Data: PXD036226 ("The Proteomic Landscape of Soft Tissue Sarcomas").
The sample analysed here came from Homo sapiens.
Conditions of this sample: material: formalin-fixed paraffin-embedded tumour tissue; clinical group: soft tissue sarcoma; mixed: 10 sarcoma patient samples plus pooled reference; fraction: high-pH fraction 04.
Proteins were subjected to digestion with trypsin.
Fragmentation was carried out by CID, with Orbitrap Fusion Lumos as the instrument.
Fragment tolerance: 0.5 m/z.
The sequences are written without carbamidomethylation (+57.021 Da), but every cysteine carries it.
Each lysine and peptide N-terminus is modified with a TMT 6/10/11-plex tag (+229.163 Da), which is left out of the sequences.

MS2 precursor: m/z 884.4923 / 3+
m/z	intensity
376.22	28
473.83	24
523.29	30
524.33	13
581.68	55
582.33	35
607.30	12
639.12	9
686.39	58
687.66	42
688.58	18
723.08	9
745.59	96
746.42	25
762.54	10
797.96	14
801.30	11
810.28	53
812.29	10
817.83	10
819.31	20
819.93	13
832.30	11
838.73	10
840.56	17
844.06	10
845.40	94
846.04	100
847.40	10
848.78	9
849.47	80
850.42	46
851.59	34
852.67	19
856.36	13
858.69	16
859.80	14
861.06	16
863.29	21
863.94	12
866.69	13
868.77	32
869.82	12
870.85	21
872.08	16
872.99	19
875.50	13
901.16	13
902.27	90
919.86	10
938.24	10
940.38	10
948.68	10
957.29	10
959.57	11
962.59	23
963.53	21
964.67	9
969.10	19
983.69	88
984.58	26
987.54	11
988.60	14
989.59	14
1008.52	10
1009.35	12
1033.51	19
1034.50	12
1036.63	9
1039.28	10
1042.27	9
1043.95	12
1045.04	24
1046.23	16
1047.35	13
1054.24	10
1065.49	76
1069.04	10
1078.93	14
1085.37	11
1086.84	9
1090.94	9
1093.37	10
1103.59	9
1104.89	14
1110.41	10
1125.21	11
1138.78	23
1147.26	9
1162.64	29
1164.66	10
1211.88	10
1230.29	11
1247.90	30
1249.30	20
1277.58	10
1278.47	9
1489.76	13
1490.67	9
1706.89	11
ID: not identified
Observed mass: 2650.455 Da